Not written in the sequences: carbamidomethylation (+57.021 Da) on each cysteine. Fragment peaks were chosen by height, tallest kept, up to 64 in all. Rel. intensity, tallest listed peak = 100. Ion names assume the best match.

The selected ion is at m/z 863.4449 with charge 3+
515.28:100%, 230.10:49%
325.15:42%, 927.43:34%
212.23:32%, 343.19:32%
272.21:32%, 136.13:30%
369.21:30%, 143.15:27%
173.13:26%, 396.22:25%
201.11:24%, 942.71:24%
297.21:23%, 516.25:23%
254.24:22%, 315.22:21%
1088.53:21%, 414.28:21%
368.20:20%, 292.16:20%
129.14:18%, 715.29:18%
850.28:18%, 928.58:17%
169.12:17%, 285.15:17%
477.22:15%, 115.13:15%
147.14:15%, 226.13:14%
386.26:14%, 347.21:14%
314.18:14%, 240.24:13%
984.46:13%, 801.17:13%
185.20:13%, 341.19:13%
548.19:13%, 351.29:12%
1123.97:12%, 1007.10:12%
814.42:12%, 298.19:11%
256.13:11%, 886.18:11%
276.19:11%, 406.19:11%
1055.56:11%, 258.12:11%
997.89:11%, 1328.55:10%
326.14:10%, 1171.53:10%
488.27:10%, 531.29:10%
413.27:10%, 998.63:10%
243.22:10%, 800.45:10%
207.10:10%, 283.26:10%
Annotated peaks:
y1 +K	147.14
y2 +E	276.19
y3 +A	347.21
y5 +PA	515.28
y7 +SI	715.29
y9 +PD	927.43
y10 +K	1055.56
y13 +SAD	1328.55
y16^2 +TAV	800.45
y17^2 +V	850.28
y19^2 +NA	942.71
y21^2 +YQ	1088.53
b2 +AA	143.15
b3 +S	230.10
b4 +L	343.19
b5 +A	414.28
b4-H2O	325.15
b5-H2O	396.22
a2	115.13
a5	386.26
y2-H2O or y5^2	258.12
immonium Y	136.13
y5 isotope	516.25
y9 isotope	928.58
Leading candidate: AASLAYQNAVTAVSADKPDSIPAAEK [0.99]
Modifications: none
Mass error: -0.0 ppm
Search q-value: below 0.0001

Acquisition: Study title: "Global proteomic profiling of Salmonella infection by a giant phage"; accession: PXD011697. Organism of origin: Salmonella phage SPN3US. Sample conditions: material: cells; medium: M9CA medium with glucose. Proteins were subjected to digestion with trypsin. The experiment used Orbitrap Fusion Lumos as its mass spectrometer. MS2 resolution: low (0.5 m/z tolerance).